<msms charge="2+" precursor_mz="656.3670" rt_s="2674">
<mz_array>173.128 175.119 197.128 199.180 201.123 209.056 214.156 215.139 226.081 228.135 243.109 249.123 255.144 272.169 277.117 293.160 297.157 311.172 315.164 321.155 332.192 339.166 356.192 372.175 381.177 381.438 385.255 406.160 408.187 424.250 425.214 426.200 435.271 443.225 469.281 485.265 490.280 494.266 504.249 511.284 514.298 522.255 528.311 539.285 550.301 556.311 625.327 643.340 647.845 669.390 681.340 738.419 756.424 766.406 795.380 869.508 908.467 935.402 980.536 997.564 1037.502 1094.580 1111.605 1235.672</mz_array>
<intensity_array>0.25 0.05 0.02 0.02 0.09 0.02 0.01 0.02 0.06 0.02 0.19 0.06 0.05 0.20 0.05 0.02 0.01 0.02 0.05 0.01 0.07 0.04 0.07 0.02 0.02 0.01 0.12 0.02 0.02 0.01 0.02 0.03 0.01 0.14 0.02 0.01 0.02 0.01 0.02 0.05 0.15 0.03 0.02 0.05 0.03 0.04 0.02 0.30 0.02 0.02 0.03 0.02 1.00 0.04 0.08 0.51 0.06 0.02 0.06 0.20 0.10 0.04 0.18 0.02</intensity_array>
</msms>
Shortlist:
  SLNQILEEIPR [99%]
Molecular formula: C57H98N16O19; Mass error: +0.0 ppm; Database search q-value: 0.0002; Neutral mass: 1310.719 Da; Order taken from the database: S1-L2
Annotated peaks: 175.119 -> y1, 272.169 -> y2, 385.255 -> y3, 514.298 -> y4, 643.340 -> y5, 756.424 -> y6, 869.508 -> y7, 997.564 -> y8, 1111.605 -> y9, 201.123 -> b2, 315.164 -> b3, 443.225 -> b4, 556.311 -> b5, 669.390 -> b6, 255.144 -> y2-NH3, 625.327 -> y5-H2O, 738.419 -> y6-H2O, 980.536 -> y8-NH3, 490.280 -> y8-H2O 2+, 1094.580 -> y9-NH3, 297.157 -> b3-H2O, 425.214 -> b4-H2O, 426.200 -> b4-NH3, 539.285 -> b5-NH3, 173.128 -> a2, 528.311 -> a5, 228.135 -> int(LN), 243.109 -> int(NQ), 356.192 -> int(LNQ), 372.175 -> int(LEE)
Probable second peptide in the scan: FEELNMDLFR, 2+, precursor 657.31. Ions: 277.117 -> b2, 406.160 -> b3, 435.271 -> y3, 550.301 -> y4, 681.340 -> y5, 795.380 -> y6, 908.467 -> y7, 1037.502 -> y8

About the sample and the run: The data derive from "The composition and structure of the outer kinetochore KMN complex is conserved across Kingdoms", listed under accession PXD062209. Taxonomy: Arabidopsis thaliana. Recorded for this sample: material: cell suspension culture; extract: GSrhino affinity purification, on-bead digest. The digestion used trypsin. Run on Q Exactive.